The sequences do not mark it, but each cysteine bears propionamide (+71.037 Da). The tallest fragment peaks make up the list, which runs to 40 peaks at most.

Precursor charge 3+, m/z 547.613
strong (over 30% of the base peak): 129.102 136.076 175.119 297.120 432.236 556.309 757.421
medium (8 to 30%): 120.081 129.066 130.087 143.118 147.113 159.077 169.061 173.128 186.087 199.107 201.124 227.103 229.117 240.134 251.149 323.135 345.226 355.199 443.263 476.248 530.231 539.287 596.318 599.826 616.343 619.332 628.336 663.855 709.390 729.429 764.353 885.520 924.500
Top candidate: EGQAGSPEKPLSDLGR
Certainty: 0.99
Chemical formula: C68H113N21O26
Matched intensity: 57%
Bond coverage: 8 of 15
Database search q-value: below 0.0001
Peak identities: 175.12: y1 | 345.23: y3 | 757.42: y7 | 885.52: y8 | 443.26: y8²⁺ | 556.31: y10²⁺ | 599.83: y11²⁺ | 628.34: y12²⁺ | 663.86: y13²⁺ | 619.33: y12-H2O²⁺ | 169.06: b2-H2O | 297.12: b3-H2O | 159.08: a2 | 129.07: internal AG | 173.13: internal LS-CO | 186.09: internal GQ | 199.11: internal PE-CO | 201.12: internal LS | 227.10: internal PE | 229.12: internal DL | 355.20: internal PEK

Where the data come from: The sample was prepared from Homo sapiens. Enzyme used for proteolysis: trypsin. MS2 spectra: HCD, acquired on Q Exactive HF.